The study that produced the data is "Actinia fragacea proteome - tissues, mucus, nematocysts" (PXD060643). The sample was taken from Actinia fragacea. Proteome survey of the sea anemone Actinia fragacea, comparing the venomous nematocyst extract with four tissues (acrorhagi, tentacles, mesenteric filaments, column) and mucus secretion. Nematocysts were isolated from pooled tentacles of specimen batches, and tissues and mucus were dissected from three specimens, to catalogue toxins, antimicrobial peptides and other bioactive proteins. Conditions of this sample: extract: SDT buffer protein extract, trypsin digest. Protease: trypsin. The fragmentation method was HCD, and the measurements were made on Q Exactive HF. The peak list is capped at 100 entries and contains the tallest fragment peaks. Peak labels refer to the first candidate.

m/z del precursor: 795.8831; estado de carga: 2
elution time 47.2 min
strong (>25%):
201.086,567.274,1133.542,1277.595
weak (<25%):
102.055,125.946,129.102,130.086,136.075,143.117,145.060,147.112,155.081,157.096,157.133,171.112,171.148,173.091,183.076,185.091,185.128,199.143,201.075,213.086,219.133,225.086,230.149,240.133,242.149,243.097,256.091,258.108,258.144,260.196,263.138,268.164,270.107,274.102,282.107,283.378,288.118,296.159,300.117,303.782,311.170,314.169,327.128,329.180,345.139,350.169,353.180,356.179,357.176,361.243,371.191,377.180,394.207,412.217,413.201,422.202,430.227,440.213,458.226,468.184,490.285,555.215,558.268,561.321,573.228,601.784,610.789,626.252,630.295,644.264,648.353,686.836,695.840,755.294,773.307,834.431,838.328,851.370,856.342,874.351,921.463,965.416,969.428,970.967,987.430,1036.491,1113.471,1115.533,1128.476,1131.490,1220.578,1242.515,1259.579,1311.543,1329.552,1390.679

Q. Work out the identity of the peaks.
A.
147.11	y1 +K
260.20	y2 +I
361.24	y3 +T
490.29	y4 +E
561.32	y5 +A
648.35	y6 +S
834.43	y7 +W
921.46	y8 +S
1036.49	y9 +D
1133.54	y10 +P
567.27	y10++
1220.58	y11 +S
610.79	y11++
1277.60	y12 +G
1390.68	y13 +L
695.84	y13++
201.09	b2 +EA
314.17	b3 +L
371.19	b4 +G
458.23	b5 +S
129.10	y1-H2O
130.09	y1-NH3
1115.53	y10-H2O
558.27	y10-H2O++
601.78	y11-H2O++
1259.58	y12-H2O
630.30	y12-H2O++
686.84	y13-H2O++
183.08	b2-H2O
296.16	b3-H2O
353.18	b4-H2O
440.21	b5-H2O
102.06	a1
173.09	a2
430.23	a5
143.12	internal-LG-CO
145.06	internal-GS
157.10	internal-SP-CO
157.13	internal-AL-CO
171.11	internal-LG
185.09	internal-SP
185.13	internal-AL
213.09	internal-PD
240.13	internal-LGS-H2O
242.15	internal-ALG
258.14	internal-LGS
270.11	internal-SAE-H2O
282.11	internal-SPD-H2O
288.12	internal-SAE
300.12	internal-SPD
329.18	internal-ALGS
573.23	internal-PDSWS
644.26	internal-PDSWSA

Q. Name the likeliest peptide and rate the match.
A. EALGSPDSWSAETIK
Assignment confidence: 99%

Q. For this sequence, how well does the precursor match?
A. From the calculated m/z, 795.8859, an error of -3.6 ppm follows.

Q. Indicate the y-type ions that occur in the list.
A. y1, y2, y3, y4, y5, y6, y7, y8, y9, y10, y11, y12 and y13.

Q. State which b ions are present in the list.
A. b2, b3, b4 and b5.

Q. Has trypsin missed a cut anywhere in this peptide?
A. There are none.